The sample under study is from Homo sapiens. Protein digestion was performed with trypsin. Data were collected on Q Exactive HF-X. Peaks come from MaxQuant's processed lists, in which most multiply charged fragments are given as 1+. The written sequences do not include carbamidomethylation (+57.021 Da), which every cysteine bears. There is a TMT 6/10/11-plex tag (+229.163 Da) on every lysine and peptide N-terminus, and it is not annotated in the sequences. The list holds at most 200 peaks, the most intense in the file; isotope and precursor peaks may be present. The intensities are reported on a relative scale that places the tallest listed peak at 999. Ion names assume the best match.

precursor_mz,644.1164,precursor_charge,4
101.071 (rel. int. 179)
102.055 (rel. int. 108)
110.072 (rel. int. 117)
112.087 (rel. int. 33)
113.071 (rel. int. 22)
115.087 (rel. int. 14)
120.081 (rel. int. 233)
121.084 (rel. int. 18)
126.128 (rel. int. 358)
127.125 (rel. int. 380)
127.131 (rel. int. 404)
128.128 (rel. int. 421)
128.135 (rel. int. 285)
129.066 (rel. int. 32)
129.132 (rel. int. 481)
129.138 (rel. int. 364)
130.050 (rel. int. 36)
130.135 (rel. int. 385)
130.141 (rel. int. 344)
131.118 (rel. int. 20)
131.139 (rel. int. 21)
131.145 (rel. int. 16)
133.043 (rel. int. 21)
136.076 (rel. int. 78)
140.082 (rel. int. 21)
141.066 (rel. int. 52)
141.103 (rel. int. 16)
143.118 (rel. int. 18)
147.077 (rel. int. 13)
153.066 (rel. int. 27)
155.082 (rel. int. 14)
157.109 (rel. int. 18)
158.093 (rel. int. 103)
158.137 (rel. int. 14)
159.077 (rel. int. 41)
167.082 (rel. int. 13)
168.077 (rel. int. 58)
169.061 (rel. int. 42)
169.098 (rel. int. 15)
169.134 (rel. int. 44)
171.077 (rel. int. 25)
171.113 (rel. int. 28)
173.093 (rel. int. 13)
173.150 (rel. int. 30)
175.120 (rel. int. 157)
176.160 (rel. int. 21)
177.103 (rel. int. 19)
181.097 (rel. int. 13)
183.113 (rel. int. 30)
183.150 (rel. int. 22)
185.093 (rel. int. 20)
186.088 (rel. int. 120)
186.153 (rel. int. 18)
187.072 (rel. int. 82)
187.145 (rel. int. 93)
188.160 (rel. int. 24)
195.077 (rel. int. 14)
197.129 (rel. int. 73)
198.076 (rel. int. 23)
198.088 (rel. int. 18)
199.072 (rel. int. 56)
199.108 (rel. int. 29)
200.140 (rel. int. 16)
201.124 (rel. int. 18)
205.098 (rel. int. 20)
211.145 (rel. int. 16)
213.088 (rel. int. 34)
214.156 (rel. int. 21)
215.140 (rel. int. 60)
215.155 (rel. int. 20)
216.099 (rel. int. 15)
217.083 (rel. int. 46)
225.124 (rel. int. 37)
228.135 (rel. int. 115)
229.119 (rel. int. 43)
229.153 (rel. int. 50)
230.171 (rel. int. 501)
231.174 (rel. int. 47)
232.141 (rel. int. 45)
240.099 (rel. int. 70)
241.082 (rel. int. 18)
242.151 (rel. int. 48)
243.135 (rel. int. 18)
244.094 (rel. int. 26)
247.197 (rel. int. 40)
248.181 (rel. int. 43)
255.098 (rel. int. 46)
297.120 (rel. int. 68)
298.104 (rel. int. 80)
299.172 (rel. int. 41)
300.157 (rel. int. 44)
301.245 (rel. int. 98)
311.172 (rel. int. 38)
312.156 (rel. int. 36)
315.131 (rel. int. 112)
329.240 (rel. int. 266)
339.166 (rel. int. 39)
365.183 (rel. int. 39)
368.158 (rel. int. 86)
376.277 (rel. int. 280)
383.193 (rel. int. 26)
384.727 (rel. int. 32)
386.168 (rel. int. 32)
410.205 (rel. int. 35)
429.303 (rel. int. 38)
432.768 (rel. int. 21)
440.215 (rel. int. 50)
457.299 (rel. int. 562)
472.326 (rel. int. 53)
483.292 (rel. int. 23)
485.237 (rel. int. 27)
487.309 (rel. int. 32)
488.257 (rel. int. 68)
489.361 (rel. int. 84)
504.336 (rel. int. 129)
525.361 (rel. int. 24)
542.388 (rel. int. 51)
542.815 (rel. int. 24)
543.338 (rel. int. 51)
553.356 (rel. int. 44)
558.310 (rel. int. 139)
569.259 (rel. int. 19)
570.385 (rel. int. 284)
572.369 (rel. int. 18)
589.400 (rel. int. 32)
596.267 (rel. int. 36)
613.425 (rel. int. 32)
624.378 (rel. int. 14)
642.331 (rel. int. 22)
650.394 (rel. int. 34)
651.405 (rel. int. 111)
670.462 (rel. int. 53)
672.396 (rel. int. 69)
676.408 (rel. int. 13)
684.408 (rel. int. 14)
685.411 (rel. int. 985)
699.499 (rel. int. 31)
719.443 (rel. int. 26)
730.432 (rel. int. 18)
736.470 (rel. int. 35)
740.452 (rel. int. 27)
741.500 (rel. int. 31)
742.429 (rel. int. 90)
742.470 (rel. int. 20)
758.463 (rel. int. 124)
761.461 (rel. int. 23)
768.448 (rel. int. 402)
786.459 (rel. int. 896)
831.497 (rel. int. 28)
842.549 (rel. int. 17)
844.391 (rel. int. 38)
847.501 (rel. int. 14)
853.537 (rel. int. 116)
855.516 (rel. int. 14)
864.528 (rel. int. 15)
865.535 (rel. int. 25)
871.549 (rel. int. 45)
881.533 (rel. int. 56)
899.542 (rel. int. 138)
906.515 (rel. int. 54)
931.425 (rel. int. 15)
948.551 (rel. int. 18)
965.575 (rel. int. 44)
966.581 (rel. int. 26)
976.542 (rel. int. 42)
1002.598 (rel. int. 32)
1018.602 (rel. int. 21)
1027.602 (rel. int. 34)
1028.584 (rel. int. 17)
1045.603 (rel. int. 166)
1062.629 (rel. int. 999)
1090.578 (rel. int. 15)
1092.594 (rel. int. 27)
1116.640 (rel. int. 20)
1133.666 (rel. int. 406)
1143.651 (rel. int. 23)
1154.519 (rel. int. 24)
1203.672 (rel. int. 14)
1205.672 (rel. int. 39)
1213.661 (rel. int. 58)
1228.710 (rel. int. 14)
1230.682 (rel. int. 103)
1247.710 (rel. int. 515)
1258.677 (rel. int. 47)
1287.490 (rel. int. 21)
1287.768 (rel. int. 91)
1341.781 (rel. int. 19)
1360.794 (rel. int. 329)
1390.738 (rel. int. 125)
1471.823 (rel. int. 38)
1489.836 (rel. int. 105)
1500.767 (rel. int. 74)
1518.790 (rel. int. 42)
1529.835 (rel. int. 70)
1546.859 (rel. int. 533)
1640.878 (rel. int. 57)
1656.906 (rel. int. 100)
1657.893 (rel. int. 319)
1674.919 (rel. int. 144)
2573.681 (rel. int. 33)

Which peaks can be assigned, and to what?
y7+ at 1062.629; b4+ at 685.411; b5+ at 786.459; b2+ at 457.299; y12+ at 1546.859; y9+ at 1247.710; tag ion at 230.171; reporter at 129.132; reporter at 128.128; y8+ at 1133.666; reporter at 127.131; b5-H2O+ at 768.448; reporter at 130.135; reporter at 127.125; reporter at 129.138; reporter at 126.128; reporter at 130.141; y10+ at 1360.794; y13-NH3+ at 1657.893; reporter at 128.135; b3+ at 570.385; b1+ at 329.240; Imm-F at 120.081; Imm-Q at 101.071; y7-NH3+ at 1045.603; y1+ at 175.120; y13+ at 1674.919; b6+ at 899.542; a5+ at 758.463; internal QG at 186.088; internal LN at 228.135; internal QGE at 315.131; Imm-E at 102.055; y11+ at 1489.836; y1-NH3+ at 158.093; y9-NH3+ at 1230.682; y13-H2O+ at 1656.906; a1+ at 301.245; internal TI-CO at 187.145; internal GE at 187.072; internal TI-H2O at 197.129; y12-NH3+ at 1529.835; internal QGE-H2O at 297.120; internal TI at 215.140; b9+ at 1213.661; b6-H2O+ at 881.533; internal DT-H2O at 199.072; a3+ at 542.388; internal QL at 242.151; tag ion M+1 at 231.174; internal DT at 217.083; y2+ at 232.141; a6+ at 871.549; y6+ at 965.575; internal GEL at 300.157; b3-NH3+ at 553.356; internal LD at 229.119; internal GE-H2O at 169.061; internal GE-CO at 159.077; internal IQG at 299.172; y11-H2O+ at 1471.823; a2+ at 429.303; internal EL-H2O at 225.124; y4+ at 736.470; b7+ at 1027.602; Imm-R-NH3 at 112.087; y3+ at 589.400; internal PT at 199.108; internal PTQFK at 831.497; internal PT-CO at 171.113; y4-NH3+ at 719.443; y6+ M+1 at 966.581; y6++ at 483.292; internal QL-CO at 214.156; y5++ at 432.768; reporter at 131.139; y8-NH3+ at 1116.640; y6-NH3+ at 948.551; y3-NH3+ at 572.369; internal LD-CO at 201.124; internal EL at 243.135; Imm-F M+1 at 121.084; y1-H2O+ at 157.109; internal LN-CO at 200.140; internal AP-CO at 141.103; reporter at 131.145; internal AP at 169.098; y5+ at 864.528; y5-NH3+ at 847.501; internal PT-H2O at 181.097

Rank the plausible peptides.
VQLDTIQGELNAPTQFKGR
Posterior probability: 0.99

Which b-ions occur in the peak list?
b1, b2, b3, b4, b5, b6, b7 and b9.

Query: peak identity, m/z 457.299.
The ion at m/z 457.299 is b2+, corresponding to the first 2 residues (VQ), charge 1+.

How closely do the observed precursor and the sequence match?
The theoretical value, m/z 644.1167, yields a relative error of -0.5 ppm.